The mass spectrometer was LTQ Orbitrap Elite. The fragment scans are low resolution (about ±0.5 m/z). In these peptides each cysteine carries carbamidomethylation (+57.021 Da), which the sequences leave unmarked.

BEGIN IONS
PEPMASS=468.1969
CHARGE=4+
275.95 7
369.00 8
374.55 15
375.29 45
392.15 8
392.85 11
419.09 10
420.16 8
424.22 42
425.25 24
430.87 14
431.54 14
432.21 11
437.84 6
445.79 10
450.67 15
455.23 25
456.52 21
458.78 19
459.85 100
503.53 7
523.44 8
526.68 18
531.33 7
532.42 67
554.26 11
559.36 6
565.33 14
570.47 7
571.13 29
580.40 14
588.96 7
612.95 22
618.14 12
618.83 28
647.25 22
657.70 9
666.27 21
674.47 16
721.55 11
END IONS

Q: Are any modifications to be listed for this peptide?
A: No, none.

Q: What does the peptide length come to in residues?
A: Number of residues: 15.

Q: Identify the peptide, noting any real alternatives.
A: CDSSKWCHDNGVNYK
Chance of being right: 0.99

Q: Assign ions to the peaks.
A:
y_13+++	532.42
y_3	424.22
y_10++	647.25
b_11++	674.47
y_5	580.40
y_4	523.44
b_2	275.95
y_12+++	503.53
b_9++	588.96
b_8++	531.33

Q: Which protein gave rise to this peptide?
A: Fibronectin (Fn1, P11276), residues 2335 to 2349.